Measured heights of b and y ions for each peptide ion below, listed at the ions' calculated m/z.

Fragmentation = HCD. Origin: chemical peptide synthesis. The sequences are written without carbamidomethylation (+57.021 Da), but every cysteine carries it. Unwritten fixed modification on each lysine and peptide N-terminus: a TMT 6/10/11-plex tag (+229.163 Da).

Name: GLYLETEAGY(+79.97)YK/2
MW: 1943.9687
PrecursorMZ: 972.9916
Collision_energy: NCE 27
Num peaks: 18
287.1917 21 b1
376.2757 100 y1
400.2757 65 b2
539.3391 29 y2
563.3391 60 b3
676.4232 65 b4
782.3687 16 y3
805.4657 66 b5
839.3902 52 y4
906.5134 28 b6
910.4273 54 y5
1035.5560 64 b7
1106.5931 45 b8
1140.5176 48 y7
1382.6443 20 y9
1406.6443 18 b10
1545.7075 21 y10
1569.7075 18 b11

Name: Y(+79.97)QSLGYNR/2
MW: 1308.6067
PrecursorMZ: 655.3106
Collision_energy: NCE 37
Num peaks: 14
175.1190 100 y1
289.1619 27 y2
452.2252 17 y3
473.1999 43 b1
509.2467 50 y4
601.2584 33 b2
622.3307 22 y5
688.2905 39 b3
709.3628 24 y6
801.3745 36 b4
837.4213 25 y7
858.3960 76 b5
1021.4594 25 b6
1135.5022 37 b7

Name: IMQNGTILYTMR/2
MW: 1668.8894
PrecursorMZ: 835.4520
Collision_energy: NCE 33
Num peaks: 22
175.1190 57 y1
306.1594 13 y2
343.2543 100 b1
407.2071 11 y3
474.2948 47 b2
570.2704 17 y4
602.3533 31 b3
683.3545 12 y5
716.3962 17 b4
773.4177 9 b5
796.4386 6 y6
874.4654 42 b6
897.4863 5 y7
954.5077 21 y8
987.5494 47 b7
1068.5507 30 y9
1100.6335 34 b8
1196.6093 36 y10
1263.6969 10 b9
1327.6497 81 y11
1364.7445 9 b10
1495.7850 8 b11